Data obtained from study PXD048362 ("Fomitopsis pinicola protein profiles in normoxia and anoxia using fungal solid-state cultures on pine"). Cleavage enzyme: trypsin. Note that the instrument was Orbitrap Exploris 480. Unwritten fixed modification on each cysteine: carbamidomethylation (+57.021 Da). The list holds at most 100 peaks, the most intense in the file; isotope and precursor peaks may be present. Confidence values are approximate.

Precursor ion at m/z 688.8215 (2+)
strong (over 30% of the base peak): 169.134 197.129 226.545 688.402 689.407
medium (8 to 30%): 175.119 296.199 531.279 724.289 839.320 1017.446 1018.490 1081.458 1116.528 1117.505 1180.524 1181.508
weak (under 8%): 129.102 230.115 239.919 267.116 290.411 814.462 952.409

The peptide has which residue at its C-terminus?
Arginine, written R.

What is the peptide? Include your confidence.
PVVELDGDEM(+15.99)TR (high, 99%)

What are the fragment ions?
a2 at 169.134; y1 at 175.119; b2 at 197.129; b3 at 296.199; y6 at 724.289; y7 at 839.320; y8 at 952.409; y9-CH4SO at 1017.446; y9 at 1081.458; y10 at 1180.524

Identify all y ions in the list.
y1, y6, y7, y8, y9 and y10.

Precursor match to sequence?
A theoretical m/z of 688.8217 puts the error at -0.4 ppm.

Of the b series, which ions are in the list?
b2 and b3.